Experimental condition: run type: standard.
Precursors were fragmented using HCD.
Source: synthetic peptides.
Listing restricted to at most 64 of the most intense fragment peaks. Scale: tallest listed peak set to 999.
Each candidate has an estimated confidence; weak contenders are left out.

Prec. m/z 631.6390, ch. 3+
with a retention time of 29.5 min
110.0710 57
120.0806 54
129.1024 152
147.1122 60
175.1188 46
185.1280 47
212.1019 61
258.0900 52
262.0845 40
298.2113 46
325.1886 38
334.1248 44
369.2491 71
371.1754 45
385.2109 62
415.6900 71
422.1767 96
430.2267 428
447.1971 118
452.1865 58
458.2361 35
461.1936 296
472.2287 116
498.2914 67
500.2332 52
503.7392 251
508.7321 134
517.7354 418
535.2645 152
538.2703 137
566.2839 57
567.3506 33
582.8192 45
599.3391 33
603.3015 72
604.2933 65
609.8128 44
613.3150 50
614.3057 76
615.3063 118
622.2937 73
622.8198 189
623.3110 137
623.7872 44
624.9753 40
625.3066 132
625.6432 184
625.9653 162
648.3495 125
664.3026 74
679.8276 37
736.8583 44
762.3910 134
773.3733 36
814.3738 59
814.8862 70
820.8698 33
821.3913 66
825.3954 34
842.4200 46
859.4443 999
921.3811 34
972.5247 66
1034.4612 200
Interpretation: KHHTC[Carbamidomethyl]PC[Carbamidomethyl]LPNLLC[Carbamidomethyl]SR - 99%
PTMs: carbamidomethylation on C5, carbamidomethylation on C7 and carbamidomethylation on C13; Error: -0.8 ppm; Backbone bonds with an ion: 9 of 14; Precursor neutral mass: 1891.895 Da; Order taken from the database: K1-H2, H3-C5, P6-C7, C13-S14
Ions assigned: 110.07: imm(H), 175.12: y1, 212.10: PN internal, 258.09: C[Carbamidomethyl]P internal, 262.08: TC[Carbamidomethyl] internal, 325.19: LPN internal, 371.18: PC[Carbamidomethyl]L internal, 385.21: b3-18, 422.18: y3, 430.23: y7^2, 452.19: b7-18^2, 461.19: b7^2, 508.73: b8-18^2, 517.74: b8^2, 535.26: y4, 615.31: y10^2, 625.64: precursor-18^3, 625.97: precursor-17^3, 648.35: y5, 664.30: b5, 679.83: b11^2, 762.39: y6, 814.37: y13^2, 842.42: y7-17, 859.44: y7, 921.38: b7, 972.52: y8, 1034.46: b8